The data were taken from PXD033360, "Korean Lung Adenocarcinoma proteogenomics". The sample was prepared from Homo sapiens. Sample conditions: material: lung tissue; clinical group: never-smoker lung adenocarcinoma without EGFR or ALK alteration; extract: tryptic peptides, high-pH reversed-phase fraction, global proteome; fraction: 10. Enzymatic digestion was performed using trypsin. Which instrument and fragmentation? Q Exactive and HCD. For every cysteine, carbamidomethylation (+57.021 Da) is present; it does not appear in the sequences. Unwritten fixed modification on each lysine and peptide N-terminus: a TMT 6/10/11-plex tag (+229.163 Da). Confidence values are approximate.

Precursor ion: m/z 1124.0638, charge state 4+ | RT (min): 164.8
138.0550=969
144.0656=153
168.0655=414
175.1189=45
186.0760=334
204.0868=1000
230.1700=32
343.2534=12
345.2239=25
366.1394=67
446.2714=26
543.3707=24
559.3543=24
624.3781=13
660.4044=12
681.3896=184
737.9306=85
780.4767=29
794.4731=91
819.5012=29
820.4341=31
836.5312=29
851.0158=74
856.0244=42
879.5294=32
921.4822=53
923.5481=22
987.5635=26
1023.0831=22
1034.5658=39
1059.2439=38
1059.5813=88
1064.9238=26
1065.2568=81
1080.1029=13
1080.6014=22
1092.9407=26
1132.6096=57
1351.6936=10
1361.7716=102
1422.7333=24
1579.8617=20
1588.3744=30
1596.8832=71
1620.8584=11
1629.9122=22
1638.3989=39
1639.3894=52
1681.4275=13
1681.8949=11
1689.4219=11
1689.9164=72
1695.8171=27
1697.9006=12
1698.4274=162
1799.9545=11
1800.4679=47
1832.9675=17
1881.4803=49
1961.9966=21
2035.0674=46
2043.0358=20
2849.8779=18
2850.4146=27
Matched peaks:
ion	m/z
y1	175.1189
y3	345.2239
y4	446.2714
y5	559.3543
y6	660.4044
y7	820.4341
y8	921.4822
y9	1034.5658
b1	343.2534
b3	543.3707
b5	836.5312
b10	1361.7716
b10++	681.3896
b11++	737.9306
b12++	794.4731
b13++	851.0158
b14++	879.5294
b16++	987.5635
b17++	1023.0831
b18++	1080.1029
b5-NH3	819.5012
ox HexNAc fragment	138.0550
ox HexNAc fragment	144.0656
ox HexNAc-2H2O	168.0655
ox HexNAc-H2O	186.0760
ox HexNAc	204.0868
ox HexHexNAc	366.1394
Y0+++	1064.9238
Y1+++	1132.6096
Y0++	1596.8832
Y1++	1698.4274
Y2++	1799.9545
Y5++	2043.0358
tag ion	230.1700
Y0+++ isotope	1065.2568
b18++ isotope	1080.6014
Y2++ isotope	1800.4679
Top candidate: LSLHRPALEDLLLGSEAN(+1298.48)LTCTLTGLR via the M+2 peak - strong
Chemical formula: C186[13C]4H321N42[15N]O78S
Theoretical neutral mass: 4490.2299 Da
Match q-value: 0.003
Order taken from the database: S2-L3, H4-R5, P6-D10, S15-E16, G25-L26